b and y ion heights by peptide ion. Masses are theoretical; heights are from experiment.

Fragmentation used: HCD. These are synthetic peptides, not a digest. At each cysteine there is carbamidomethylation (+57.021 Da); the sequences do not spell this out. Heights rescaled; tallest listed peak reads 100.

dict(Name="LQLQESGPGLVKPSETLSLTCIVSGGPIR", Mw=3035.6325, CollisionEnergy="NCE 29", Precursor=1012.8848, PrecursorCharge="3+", mass=np.array([175.1190, 242.1499, 288.2030, 355.2340, 385.2558, 442.2773, 483.2926, 499.2987, 530.2844, 586.3307, 612.3351, 630.3425, 674.3852, 685.3992, 699.3672, 756.3887, 782.4225, 798.4832, 832.9464, 889.4883, 893.9720, 933.0044, 958.0195, 958.5139, 1007.5537, 1023.5469, 1040.0702, 1059.5615, 1122.6154, 1141.1328, 1169.6436, 1172.6456, 1213.1595, 1250.7103, 1259.6776, 1269.6779, 1277.6809, 1341.7102, 1372.7617, 1398.2522, 1473.8093, 1786.9368]), int=np.array([12, 100, 2, 23, 7, 10, 9, 29, 3, 52, 11, 2, 2, 48, 7, 6, 3, 25, 3, 4, 7, 4, 19, 66, 14, 7, 3, 56, 12, 16, 13, 15, 21, 3, 32, 3, 19, 17, 7, 27, 5, 11]), annotation=["y1", "b2", "y2", "b3", "y3", "y4", "b4", "y5", "y10²⁺", "y6", "b5", "y12²⁺", "b13²⁺", "y7", "b6", "b7", "b15²⁺", "y8", "b16²⁺", "b17²⁺", "y17²⁺", "b18²⁺", "y18²⁺", "y9", "y19²⁺", "b10", "b20²⁺", "y10", "b11", "y22²⁺", "y23²⁺", "y11", "y24²⁺", "b12", "y12", "b24²⁺", "y25²⁺", "y26²⁺", "y13", "y27²⁺", "y14", "y17"])

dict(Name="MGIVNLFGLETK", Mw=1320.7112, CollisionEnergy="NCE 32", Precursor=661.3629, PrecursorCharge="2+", mass=np.array([147.1128, 189.0692, 248.1605, 302.1533, 377.2031, 490.2871, 547.3086, 628.3487, 694.3770, 807.4611, 921.5040, 1020.5724, 1133.6565, 1190.6780]), int=np.array([20, 56, 21, 79, 15, 7, 44, 9, 79, 30, 100, 73, 7, 25]), annotation=["y1", "b2", "y2", "b3", "y3", "y4", "y5", "b6", "y6", "y7", "y8", "y9", "y10", "y11"])

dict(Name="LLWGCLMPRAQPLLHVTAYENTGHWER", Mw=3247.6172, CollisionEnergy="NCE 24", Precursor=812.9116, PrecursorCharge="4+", mass=np.array([175.1190, 227.1754, 314.1535, 413.2547, 470.2762, 490.2408, 571.6095, 627.2997, 630.3068, 641.6551, 682.3049, 684.3212, 712.3705, 731.8391, 743.3909, 792.4050, 800.3686, 836.0851, 855.7750, 856.9106, 873.7798, 874.4314, 874.7822, 899.4119, 920.4684, 927.1234, 946.1305, 961.9790, 1008.1570, 1028.4545, 1045.8517, 1191.5178, 1253.6240, 1262.5549, 1363.6025, 1423.7338]), int=np.array([8, 32, 2, 5, 6, 2, 3, 2, 4, 4, 5, 6, 3, 13, 5, 29, 15, 15, 4, 3, 11, 15, 5, 5, 5, 14, 52, 7, 100, 4, 8, 7, 4, 4, 12, 4]), annotation=["y1", "b2", "y4²⁺", "b3", "b4", "y3", "y14³⁺", "y4", "b5", "y16³⁺", "y11²⁺", "y5", "b12²⁺", "y12²⁺", "b6", "y20³⁺", "y13²⁺", "y21³⁺", "b22³⁺", "y14²⁺", "y22³⁺", "b7", "b23³⁺", "y7", "b24³⁺", "y23³⁺", "y24³⁺", "y16²⁺", "y25³⁺", "y8", "y26³⁺", "y9", "y21²⁺", "y10", "y11", "b12"])

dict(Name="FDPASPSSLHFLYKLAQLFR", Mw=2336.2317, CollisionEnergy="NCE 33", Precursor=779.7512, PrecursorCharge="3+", mass=np.array([175.1190, 263.1026, 431.1925, 518.2245, 563.3300, 634.3671, 718.4141, 747.4512, 818.4721, 861.9882, 875.5461, 910.5145, 954.0305, 989.5491, 1038.0754, 1151.6935, 1298.7620]), int=np.array([12, 13, 3, 5, 4, 20, 15, 12, 5, 10, 14, 100, 56, 32, 28, 15, 14]), annotation=["y1", "b2", "b4", "b5", "y4", "y5", "y11²⁺", "y6", "y13²⁺", "y14²⁺", "y7", "y15²⁺", "y16²⁺", "y17²⁺", "y18²⁺", "y9", "y10"])

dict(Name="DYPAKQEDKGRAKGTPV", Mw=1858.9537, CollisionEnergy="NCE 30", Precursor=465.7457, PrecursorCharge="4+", mass=np.array([118.0863, 215.1390, 279.0975, 343.5331, 457.2825, 471.9318, 495.6108, 514.7960, 527.9617, 549.2812, 579.3173, 581.6322, 582.3162, 643.3466, 707.3940, 742.9126]), int=np.array([1, 8, 5, 1, 7, 3, 5, 1, 100, 1, 2, 1, 3, 3, 4, 3]), annotation=["y1", "y2", "b2", "y10³⁺", "y9²⁺", "y13³⁺", "y14³⁺", "y10²⁺", "y15³⁺", "b15³⁺", "y11²⁺", "b16³⁺", "y16³⁺", "y12²⁺", "y13²⁺", "y14²⁺"])

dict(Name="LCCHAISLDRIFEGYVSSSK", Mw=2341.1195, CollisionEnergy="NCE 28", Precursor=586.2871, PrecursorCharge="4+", mass=np.array([147.1128, 234.1448, 254.1423, 274.1220, 286.1094, 321.1768, 321.6280, 378.1700, 408.2089, 421.6860, 434.1526, 478.2281, 496.2480, 500.9279, 507.2773, 539.2621, 558.2693, 571.2115, 613.7921, 636.9987, 642.2487, 670.3341, 670.3406, 690.3422, 694.3463, 727.3621, 732.6786, 743.6857, 743.8683, 750.8883, 755.3327, 794.4043, 808.3896, 836.9003, 850.9464, 856.4047, 886.4649, 918.4320, 954.9943, 1003.4731, 1116.5571]), int=np.array([9, 11, 3, 10, 16, 7, 19, 7, 34, 3, 1, 1, 1, 1, 20, 1, 4, 11, 2, 9, 28, 10, 10, 49, 12, 11, 4, 100, 7, 17, 3, 85, 5, 31, 30, 6, 18, 15, 8, 2, 1]), annotation=["y1", "y2", "y5²⁺", "b2", "b4²⁺", "y3", "b5²⁺", "b6²⁺", "y4", "b7²⁺", "b3", "b8²⁺", "b12³⁺", "y13³⁺", "y5", "b13³⁺", "b14³⁺", "b4", "b10²⁺", "y17³⁺", "b5", "b11²⁺", "y6", "y18³⁺", "y12²⁺", "y7", "b19³⁺", "y19³⁺", "b12²⁺", "y13²⁺", "b6", "y14²⁺", "b13²⁺", "b14²⁺", "y15²⁺", "y8", "y16²⁺", "b15²⁺", "y17²⁺", "y9", "y10"])

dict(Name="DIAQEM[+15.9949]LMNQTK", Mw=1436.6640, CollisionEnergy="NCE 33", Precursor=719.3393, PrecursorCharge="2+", mass=np.array([147.1128, 229.1183, 248.1605, 300.1554, 376.2191, 428.2140, 441.2146, 490.2620, 505.7359, 557.2566, 569.7652, 605.2838, 621.3025, 704.2920, 734.3865, 881.4219, 1010.4645, 1138.5231, 1209.5602]), int=np.array([17, 100, 30, 26, 15, 7, 3, 57, 2, 7, 2, 6, 47, 4, 32, 24, 33, 7, 12]), annotation=["y1", "b2", "y2", "b3", "y3", "b4", "y7²⁺", "y4", "y8²⁺", "b5", "y9²⁺", "y10²⁺", "y5", "b6", "y6", "y7", "y8", "y9", "y10"])

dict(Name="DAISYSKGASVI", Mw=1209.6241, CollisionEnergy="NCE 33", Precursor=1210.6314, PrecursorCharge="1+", mass=np.array([187.0713, 300.1554, 387.1874, 550.2507, 574.3559, 637.2828, 661.3879, 822.3992, 824.4512, 893.4363, 911.4833, 980.4683]), int=np.array([39, 100, 83, 19, 90, 27, 44, 70, 15, 49, 17, 14]), annotation=["b2", "b3", "b4", "b5", "y6", "b6", "y7", "b8", "y8", "b9", "y9", "b10"])

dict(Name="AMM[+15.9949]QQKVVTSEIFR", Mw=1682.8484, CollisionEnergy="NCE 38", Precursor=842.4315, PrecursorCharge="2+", mass=np.array([175.1190, 203.0849, 322.1874, 350.1203, 417.2040, 435.2714, 478.1789, 564.3140, 651.3461, 741.3927, 752.3937, 851.4622, 950.5306, 1078.6255, 1206.6841, 1334.7427]), int=np.array([42, 32, 12, 21, 11, 17, 6, 10, 28, 6, 52, 100, 100, 59, 39, 14]), annotation=["y1", "b2", "y2", "b3", "b7²⁺", "y3", "b4", "y4", "y5", "y12²⁺", "y6", "y7", "y8", "y9", "y10", "y11"])

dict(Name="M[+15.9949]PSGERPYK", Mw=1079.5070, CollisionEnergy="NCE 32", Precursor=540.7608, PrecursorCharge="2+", mass=np.array([147.1128, 245.0954, 310.1761, 332.1275, 407.2289, 418.7167, 467.2431, 674.2927, 749.3940, 836.4261, 933.4789]), int=np.array([100, 24, 10, 9, 17, 11, 39, 9, 38, 45, 35]), annotation=["y1", "b2", "y2", "b3", "y3", "y7²⁺", "y8²⁺", "b6", "y6", "y7", "y8"])